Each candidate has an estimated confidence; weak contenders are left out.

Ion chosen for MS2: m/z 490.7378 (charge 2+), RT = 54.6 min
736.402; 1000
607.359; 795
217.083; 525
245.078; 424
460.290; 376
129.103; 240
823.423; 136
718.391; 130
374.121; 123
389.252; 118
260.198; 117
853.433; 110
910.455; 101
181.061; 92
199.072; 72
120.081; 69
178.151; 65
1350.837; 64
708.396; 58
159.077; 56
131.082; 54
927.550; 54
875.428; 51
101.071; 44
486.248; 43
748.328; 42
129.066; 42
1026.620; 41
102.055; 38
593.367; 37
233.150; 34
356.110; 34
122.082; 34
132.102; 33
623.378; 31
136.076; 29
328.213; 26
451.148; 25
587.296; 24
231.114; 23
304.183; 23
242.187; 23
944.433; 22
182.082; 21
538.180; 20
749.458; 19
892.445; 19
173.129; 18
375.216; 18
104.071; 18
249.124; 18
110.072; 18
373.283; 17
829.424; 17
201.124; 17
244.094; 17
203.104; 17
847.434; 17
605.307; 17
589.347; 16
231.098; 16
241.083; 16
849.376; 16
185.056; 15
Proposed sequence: DEEFARTL (99%)
Formula: C42H65N11O16; Calculated mass: 979.4611 Da; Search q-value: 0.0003; Source protein: Replication factor C subunit 1 (RFC1, P35251); Order not shown by the fragments: D1-E2
Labelled peaks:
736.402; 1000 [y6]
607.359; 795 [y5]
217.083; 525 [a2]
245.078; 424 [b2]
460.290; 376 [y4]
129.103; 240 [n/a]
823.423; 136 [n/a]
718.391; 130 [y6-H2O]
374.121; 123 [b3]
389.252; 118 [y3]
260.198; 117 [n/a]
853.433; 110 [n/a]
910.455; 101 [n/a]
181.061; 92 [n/a]
199.072; 72 [n/a]
120.081; 69 [imm. F]
178.151; 65 [n/a]
1350.837; 64 [n/a]
708.396; 58 [n/a]
159.077; 56 [n/a]
131.082; 54 [n/a]
927.550; 54 [n/a]
875.428; 51 [n/a]
101.071; 44 [n/a]
486.248; 43 [n/a]
748.328; 42 [b6]
129.066; 42 [n/a]
1026.620; 41 [n/a]
102.055; 38 [imm. E]
593.367; 37 [n/a]
233.150; 34 [y2]
356.110; 34 [b3-H2O]
122.082; 34 [n/a]
132.102; 33 [y1]
623.378; 31 [n/a]
136.076; 29 [n/a]
328.213; 26 [n/a]
451.148; 25 [n/a]
587.296; 24 [n/a]
231.114; 23 [n/a]
304.183; 23 [y5++]
242.187; 23 [n/a]
944.433; 22 [n/a]
182.082; 21 [n/a]
538.180; 20 [n/a]
749.458; 19 [n/a]
892.445; 19 [n/a]
173.129; 18 [n/a]
375.216; 18 [internal FAR]
104.071; 18 [n/a]
249.124; 18 [n/a]
110.072; 18 [n/a]
373.283; 17 [n/a]
829.424; 17 [n/a]
201.124; 17 [n/a]
244.094; 17 [n/a]
203.104; 17 [n/a]
847.434; 17 [y7-H2O]
605.307; 17 [n/a]
589.347; 16 [y5-H2O]
231.098; 16 [n/a]
241.083; 16 [n/a]
849.376; 16 [b7]
185.056; 15 [n/a]
Probable co-eluting peptide: ASDDGYIKI [z=2] - 159.077 (b2) | 260.198 (y2) | 373.283 (y3) | 593.367 (y5) | 708.396 (y6) | 823.423 (y7) | 910.455 (y8)

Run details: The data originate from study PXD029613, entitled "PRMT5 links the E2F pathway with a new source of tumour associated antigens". Taxon: Homo sapiens. Sample details: strain: HCT116; material: colon cancer cells. Sample preparation did not include digestion with a protease. Which instrument? Orbitrap Fusion Lumos.